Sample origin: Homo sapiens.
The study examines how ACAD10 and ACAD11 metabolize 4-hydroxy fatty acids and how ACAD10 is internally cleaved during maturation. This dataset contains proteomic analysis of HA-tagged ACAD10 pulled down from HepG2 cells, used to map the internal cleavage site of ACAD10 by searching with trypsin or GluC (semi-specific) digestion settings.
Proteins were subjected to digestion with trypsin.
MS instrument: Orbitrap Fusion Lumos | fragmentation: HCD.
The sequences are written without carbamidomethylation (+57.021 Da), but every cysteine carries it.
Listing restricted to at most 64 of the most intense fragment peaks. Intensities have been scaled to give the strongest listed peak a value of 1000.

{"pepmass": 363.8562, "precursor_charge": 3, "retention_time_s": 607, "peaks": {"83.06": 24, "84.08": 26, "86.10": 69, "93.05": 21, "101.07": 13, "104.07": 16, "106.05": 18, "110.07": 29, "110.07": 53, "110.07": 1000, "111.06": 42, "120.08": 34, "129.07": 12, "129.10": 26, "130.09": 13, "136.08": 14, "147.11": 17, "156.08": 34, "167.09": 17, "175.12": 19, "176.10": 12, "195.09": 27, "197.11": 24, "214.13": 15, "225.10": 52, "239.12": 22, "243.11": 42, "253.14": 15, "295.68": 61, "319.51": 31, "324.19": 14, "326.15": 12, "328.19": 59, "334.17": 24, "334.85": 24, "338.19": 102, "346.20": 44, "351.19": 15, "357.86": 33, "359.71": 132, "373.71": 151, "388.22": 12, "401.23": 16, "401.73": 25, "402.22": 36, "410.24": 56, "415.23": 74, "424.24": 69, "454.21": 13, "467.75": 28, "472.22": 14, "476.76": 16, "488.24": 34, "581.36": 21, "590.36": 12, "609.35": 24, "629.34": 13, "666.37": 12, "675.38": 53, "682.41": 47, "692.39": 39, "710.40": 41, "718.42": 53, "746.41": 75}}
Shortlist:
1. HGRPGIGATHS | 0.99
Monoisotopic mass: 1088.5475 Da
Error: -0.7 ppm
Explained intensity: 65%
Backbone bonds with an ion: 9 of 10
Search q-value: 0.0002
Protein match: Small ribosomal subunit protein uS19 (RPS15, P62841)
Protein's organism: Homo sapiens
Precursor neutral mass: 1088.547 Da
Peptide ends: one end was not made by the enzyme
Order taken from the database: P4-G5
Peak labels:
86.10	L/I immonium
101.07	internal GA-CO
106.05	y1+
110.07	H immonium
129.07	internal GA
167.09	a2+
176.10	b3++
195.09	b2+
214.13	internal GR
225.10	y2-H2O+
239.12	internal TH
243.11	y2+
253.14	b5++
326.15	y3-H2O+
334.17	b3-NH3+
338.19	b7++
351.19	b3+
357.86	precursor-H2O+++
373.71	b8++
415.23	b9-H2O++
424.24	b9++
454.21	y5-H2O+
467.75	y10-H2O++
472.22	y5+
476.76	y10++
488.24	b5-NH3+
675.38	b7+
718.42	a8+
746.41	b8+